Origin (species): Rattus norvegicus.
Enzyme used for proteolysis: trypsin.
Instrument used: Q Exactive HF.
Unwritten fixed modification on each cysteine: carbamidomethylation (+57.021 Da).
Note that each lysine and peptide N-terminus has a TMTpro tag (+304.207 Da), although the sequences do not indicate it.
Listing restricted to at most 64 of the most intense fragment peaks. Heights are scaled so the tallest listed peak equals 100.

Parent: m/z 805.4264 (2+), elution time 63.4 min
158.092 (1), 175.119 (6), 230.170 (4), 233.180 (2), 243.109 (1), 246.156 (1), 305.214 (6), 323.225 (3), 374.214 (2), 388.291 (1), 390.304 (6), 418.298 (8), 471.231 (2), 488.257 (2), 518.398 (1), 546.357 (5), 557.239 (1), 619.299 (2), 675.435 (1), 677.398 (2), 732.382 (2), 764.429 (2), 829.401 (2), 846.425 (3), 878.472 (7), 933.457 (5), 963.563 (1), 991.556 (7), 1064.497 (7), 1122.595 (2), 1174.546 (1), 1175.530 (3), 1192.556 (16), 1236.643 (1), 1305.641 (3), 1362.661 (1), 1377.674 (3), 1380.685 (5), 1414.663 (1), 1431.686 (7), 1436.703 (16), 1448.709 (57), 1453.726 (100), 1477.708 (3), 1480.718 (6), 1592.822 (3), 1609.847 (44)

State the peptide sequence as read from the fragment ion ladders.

Since the precursor at m/z 805.4264 has charge 2+, its neutral mass is 1608.838 Da.

y series, C-terminal residue first, counted from water plus a proton (19.018):
y1 175.119: +156.101 = R
y2 246.156: +71.037 = A
y3 374.214: +128.058 = Q
y4 488.257: +114.043 = N
y5 619.299: +131.042 = M
y6 732.382: +113.083 = L/I
y7 846.425: +114.043 = N
y8 933.457: +87.032 = S
y9 1064.497: +131.040 = M
y10 1192.556: +128.059 = Q
Between the last y ion and the whole peptide (MH+): 417.29 = L/I with the terminal +304.21

b ions in order from the N-terminus, measured from a proton (1.007):
b1 418.298: +417.291 = L/I with the terminal +304.21
b2 546.357: +128.059 = Q
b3 677.398: +131.041 = M
b4 764.429: +87.031 = S
b5 878.472: +114.043 = N
b6 991.556: +113.084 = L/I
b7 1122.595: +131.039 = M
b8 1236.643: +114.048 = N
Whole peptide (MH+, less water) minus the last b ion: 355.19 = a gap that this step does not resolve

The spectrum matches IQMSNLMNQAR, whose calculated mass is 1608.840 Da. The steps do not tell L from I, so the letters chosen there are not shown by the ladders.

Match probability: 99%
Fragment annotation:
| m/z | ion |
|---|---|
| 175.12 | y1 |
| 246.16 | y2 |
| 374.21 | y3 |
| 488.26 | y4 |
| 619.30 | y5 |
| 732.38 | y6 |
| 846.43 | y7 |
| 933.46 | y8 |
| 1064.50 | y9 |
| 1192.56 | y10 |
| 418.30 | b1 |
| 546.36 | b2 |
| 677.40 | b3 |
| 764.43 | b4 |
| 878.47 | b5 |
| 991.56 | b6 |
| 1122.60 | b7 |
| 1236.64 | b8 |
| 158.09 | y1-NH3 |
| 471.23 | y4-NH3 |
| 829.40 | y7-NH3 |
| 1174.55 | y10-H2O |
| 1175.53 | y10-NH3 |
| 390.30 | a1 |
| 963.56 | a6 |
| 1609.85 | precursor |
| 305.21 | whole tag |